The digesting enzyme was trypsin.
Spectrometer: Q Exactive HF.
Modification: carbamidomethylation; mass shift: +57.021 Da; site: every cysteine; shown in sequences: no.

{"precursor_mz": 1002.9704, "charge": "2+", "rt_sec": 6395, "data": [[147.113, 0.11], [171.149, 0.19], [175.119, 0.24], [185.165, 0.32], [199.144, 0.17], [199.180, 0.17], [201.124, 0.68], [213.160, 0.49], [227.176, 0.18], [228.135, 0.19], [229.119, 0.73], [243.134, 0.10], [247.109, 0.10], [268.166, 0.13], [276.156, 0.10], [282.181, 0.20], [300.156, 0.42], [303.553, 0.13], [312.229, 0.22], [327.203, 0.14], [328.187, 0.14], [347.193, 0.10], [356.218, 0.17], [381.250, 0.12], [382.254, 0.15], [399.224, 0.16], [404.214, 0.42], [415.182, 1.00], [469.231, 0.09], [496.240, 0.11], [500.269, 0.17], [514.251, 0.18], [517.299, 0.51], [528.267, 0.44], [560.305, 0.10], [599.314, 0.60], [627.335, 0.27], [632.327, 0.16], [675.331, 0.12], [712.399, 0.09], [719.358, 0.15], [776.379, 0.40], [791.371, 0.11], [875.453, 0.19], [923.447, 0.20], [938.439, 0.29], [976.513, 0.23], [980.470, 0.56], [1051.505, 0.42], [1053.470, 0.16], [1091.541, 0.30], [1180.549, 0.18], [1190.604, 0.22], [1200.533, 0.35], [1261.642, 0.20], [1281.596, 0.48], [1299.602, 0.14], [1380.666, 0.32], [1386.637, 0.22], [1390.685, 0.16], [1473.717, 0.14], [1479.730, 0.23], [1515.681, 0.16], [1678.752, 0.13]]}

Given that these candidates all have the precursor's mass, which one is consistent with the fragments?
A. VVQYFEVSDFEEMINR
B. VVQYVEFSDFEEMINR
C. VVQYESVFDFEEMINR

Candidate C.

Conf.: 0.99
Fragment annotation: 175.119 is y1, 791.371 is y6, 938.439 is y7, 1053.470 is y8, 1200.533 is y9, 1299.602 is y10, 1386.637 is y11, 1515.681 is y12, 1678.752 is y13, 199.144 is b2, 327.203 is b3, 1281.596 is y10-H2O, 171.149 is a2